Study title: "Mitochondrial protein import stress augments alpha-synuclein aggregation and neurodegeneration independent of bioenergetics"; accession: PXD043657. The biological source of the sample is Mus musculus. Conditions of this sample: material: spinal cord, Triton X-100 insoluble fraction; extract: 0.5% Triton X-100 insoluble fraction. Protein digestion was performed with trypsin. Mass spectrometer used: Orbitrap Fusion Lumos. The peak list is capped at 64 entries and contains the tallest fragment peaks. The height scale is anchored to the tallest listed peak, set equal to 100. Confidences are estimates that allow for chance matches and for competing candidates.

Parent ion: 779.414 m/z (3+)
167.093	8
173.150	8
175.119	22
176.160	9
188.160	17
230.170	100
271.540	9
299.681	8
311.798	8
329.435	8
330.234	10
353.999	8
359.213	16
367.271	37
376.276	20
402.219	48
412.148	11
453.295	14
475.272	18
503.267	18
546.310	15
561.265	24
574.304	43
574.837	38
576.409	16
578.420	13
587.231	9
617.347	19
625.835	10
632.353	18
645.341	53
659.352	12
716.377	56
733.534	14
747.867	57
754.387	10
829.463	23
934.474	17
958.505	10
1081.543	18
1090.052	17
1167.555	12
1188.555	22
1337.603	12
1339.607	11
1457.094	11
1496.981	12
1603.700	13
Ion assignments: {"230.170": "whole tag", "367.271": "y2++", "376.276": "y1", "402.219": "b2", "453.295": "y4++", "475.272": "a3", "503.267": "b3", "546.310": "a4", "574.304": "b4", "574.837": "y6++", "617.347": "a5", "632.353": "y7++", "645.341": "b5", "716.377": "b6", "733.534": "y2", "754.387": "y9++", "829.463": "b7", "958.505": "b8", "1188.555": "b10", "1603.700": "b14"}
Sequence: (+229.16)-GDTAAALEDDNEGDK(+229.16)K(+229.16) 0.99
Formula: C89[13C]12H165N22[15N]3O37; Backbone bonds with an ion: 12 of 15; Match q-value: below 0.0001; Species: Mus musculus